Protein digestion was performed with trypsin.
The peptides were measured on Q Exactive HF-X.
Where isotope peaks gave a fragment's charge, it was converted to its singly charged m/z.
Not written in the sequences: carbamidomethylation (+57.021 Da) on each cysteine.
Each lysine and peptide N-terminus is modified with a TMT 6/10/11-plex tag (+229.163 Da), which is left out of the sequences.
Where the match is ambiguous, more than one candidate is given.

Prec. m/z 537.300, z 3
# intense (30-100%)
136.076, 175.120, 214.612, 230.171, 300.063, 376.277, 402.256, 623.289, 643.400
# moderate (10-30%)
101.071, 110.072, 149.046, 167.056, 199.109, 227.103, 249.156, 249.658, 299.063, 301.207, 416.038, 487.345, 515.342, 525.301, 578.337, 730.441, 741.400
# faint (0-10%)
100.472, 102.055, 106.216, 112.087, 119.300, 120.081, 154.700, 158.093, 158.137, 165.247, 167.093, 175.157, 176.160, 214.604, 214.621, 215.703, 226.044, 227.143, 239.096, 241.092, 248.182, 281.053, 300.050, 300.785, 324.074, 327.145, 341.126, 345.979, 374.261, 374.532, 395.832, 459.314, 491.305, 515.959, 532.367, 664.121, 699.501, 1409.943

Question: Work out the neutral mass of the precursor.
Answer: First m/z − 1.00728, then × 3: 1608.878 Da.

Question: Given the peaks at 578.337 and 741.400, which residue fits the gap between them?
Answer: Peak-to-peak difference 163.063; matches tyrosine (Y), residue mass 163.063.

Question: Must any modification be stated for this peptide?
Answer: None.

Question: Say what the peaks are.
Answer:
376.277: y1 +K
491.305: y2 +D
578.337: y3 +S
741.400: y4 +Y
301.207: b1 +A
402.256: b2 +T
515.342: b3 +L
643.400: b4 +Q
374.261: a2
487.345: a3
101.071: Imm-Q
102.055: Imm-E
136.076: Imm-Y
230.171: tag ion

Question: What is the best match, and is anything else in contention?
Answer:
1. ATLQPEYSDK (99%)

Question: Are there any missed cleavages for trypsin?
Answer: Zero.

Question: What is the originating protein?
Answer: DNA polymerase alpha catalytic subunit (POLA1, P09884), residues 1377 to 1386.

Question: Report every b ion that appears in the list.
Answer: b1, b2, b3 and b4.